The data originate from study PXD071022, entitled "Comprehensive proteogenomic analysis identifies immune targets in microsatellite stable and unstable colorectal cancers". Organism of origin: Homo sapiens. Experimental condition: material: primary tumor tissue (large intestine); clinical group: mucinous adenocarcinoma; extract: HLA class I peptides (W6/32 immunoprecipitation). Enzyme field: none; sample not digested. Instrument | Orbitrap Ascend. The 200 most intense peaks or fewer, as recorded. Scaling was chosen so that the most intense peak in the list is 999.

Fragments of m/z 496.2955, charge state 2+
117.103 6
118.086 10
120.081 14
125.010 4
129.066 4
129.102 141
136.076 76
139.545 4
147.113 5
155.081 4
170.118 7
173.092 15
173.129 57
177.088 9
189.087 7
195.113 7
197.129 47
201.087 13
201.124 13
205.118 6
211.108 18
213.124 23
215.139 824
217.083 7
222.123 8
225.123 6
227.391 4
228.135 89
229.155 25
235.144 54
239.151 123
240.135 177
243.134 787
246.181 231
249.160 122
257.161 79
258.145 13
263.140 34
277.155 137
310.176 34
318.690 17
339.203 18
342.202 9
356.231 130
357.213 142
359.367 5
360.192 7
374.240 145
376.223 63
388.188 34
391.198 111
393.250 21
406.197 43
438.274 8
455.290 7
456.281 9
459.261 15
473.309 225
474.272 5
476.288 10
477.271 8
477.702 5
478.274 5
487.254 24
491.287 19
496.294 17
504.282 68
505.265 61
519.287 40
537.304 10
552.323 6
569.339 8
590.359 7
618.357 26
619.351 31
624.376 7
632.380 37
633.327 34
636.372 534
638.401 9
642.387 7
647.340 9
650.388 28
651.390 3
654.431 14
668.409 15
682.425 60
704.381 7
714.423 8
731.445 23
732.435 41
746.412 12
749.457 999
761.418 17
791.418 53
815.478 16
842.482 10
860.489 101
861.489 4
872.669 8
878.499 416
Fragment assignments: 118.086 y1 +V, 246.181 y2 +K, 374.240 y3 +Q, 473.309 y4 +V, 636.372 y5 +Y, 318.690 y5^2, 749.457 y6 +I, 878.499 y7 +E, 243.134 b2 +IE, 519.287 b4 +IY, 746.412 b6 +VQ, 229.155 y2-17, 356.231 y3-18, 357.213 y3-17, 456.281 y4-17, 619.351 y5-17, 310.176 y5-17^2, 732.435 y6-17, 860.489 y7-18, 225.123 b2-18, 215.139 a2, 491.287 a4, 496.294 prec^2, 228.135 int VQ, 235.144 int YV-28, 249.160 int IY-28, 257.161 int QK, 263.140 int YV, 277.155 int IY, 376.223 int IYV, 388.188 int EIY-18, 391.198 int YVQ, 406.197 int EIY, 504.282 int IYVQ, 505.265 int EIYV, 136.076 imm(Y), 861.489 y7-18 M+1
Putative IDs: {"IEIYVQKV": "99%"}
Mods: none
Chemical formula: C47H78N10O13
Backbone bonds with an ion: 7 of 7
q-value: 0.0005